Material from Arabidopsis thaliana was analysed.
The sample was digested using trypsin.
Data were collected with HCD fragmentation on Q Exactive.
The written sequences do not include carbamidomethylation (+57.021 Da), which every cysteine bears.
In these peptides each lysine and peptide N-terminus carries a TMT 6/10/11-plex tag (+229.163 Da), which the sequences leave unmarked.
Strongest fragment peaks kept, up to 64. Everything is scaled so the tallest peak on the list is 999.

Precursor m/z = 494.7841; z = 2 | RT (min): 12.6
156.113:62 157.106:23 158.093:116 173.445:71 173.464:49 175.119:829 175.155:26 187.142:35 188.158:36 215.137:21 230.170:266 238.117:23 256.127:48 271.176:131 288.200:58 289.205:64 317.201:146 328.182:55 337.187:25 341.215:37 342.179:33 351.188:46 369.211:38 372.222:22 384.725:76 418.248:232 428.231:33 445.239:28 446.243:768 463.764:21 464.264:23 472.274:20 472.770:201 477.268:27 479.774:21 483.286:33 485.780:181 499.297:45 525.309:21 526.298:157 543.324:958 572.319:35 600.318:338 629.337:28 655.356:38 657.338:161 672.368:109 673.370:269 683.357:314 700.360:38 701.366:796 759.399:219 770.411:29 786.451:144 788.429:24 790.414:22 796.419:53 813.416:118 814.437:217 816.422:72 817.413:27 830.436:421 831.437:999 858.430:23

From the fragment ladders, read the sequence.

Neutral precursor mass: 987.554 Da, from m/z 494.7841 at charge 2+.

y series from the C-terminal end, starting value H2O + H+ (19.018):
y1 175.119: +156.101 = R
y2 288.200: +113.081 = L/I
y 543.324: +255.124 = residues left unassigned
y 672.368: +129.044 = E
What remains between the final y ion and the whole peptide (MH+)? 316.19 = S with the terminal +229.16

The b ions, taken from the N-terminus, build up from a proton (1.007):
b1 317.201: +316.194 = S with the terminal +229.16
b2 446.243: +129.042 = E
b4 600.318: +154.075 = a gap consistent with G + P
b5 701.366: +101.048 = T
Last b ion to whole peptide (MH+, less water): 269.18 = a gap consistent with L/I + R

Together the steps give SE<gap 154.075>TLR, with each open stretch written as its mass. Each L may be isoleucine.

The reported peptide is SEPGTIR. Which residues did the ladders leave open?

154.075 Da is PG, whose residues add up to 154.074.
Calculated mass 987.555 Da; observed 987.554 Da.

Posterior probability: 95%
Fragment ions: {"y_1+": 175.119, "y_2+": 288.200, "y_5+": 543.324, "y_6+": 672.368, "b_1+": 317.201, "b_2+": 446.243, "b_4+": 600.318, "b_5+": 701.366, "y_1-H2O+": 157.106, "y_1-NH3+": 158.093, "y_2-NH3+": 271.176, "y_3-NH3+": 372.222, "y_5-H2O+": 525.309, "y_5-NH3+": 526.298, "b_2-H2O+": 428.231, "b_5-H2O+": 683.357, "a_1+": 289.205, "a_2+": 418.248, "a_4+": 572.319, "a_5+": 673.370, "prec-H2O++": 485.780, "int. TI-CO": 187.142, "int. TI": 215.137, "int. PGT-H2O": 238.117, "int. PGT": 256.127, "int. PGTI": 369.211, "intact tag": 230.170}